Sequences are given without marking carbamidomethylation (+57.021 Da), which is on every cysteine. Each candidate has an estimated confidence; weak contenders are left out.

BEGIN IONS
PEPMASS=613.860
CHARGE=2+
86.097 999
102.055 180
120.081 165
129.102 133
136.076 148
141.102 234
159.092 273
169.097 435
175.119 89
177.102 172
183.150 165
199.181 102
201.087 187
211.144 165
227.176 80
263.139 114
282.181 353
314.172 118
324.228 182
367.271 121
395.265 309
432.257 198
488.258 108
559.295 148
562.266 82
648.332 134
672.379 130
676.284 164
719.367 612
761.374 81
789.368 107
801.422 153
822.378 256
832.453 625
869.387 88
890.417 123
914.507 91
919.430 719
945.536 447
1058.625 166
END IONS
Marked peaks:
| m/z | ion |
|---|---|
| 175.119 | y1 +R |
| 432.257 | y4 +VAS |
| 648.332 | y6 +TD |
| 719.367 | y7 +A |
| 832.453 | y8 +I |
| 945.536 | y9 +L |
| 1058.625 | y10 +I |
| 169.097 | b2 +AP |
| 282.181 | b3 +I |
| 395.265 | b4 +L |
| 141.102 | a2 |
| 367.271 | a4 |
| 183.150 | internal PI-CO |
| 199.181 | internal IL-CO |
| 211.144 | internal PI |
| 227.176 | internal IL |
| 324.228 | internal PIL |
| 86.097 | L/I immonium |
Likeliest peptide: APILIATDVASR (99%)
Calculated monoisotopic mass: 1225.7030 Da; Intensity explained: 59%; Bonds covered: 7 of 11; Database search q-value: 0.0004; Observed mass: 1225.705 Da

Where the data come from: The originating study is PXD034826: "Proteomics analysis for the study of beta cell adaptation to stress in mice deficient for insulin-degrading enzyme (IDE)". Organism: Mus musculus. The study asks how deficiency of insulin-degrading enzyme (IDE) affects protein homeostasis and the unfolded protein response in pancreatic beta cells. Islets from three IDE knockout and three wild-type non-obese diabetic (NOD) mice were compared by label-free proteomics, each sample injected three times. Sample details: strain: NOD; material: pancreatic islets. The sample was digested using trypsin. MS instrument: timsTOF. Charge deconvolution was applied to those fragments whose charge was readable.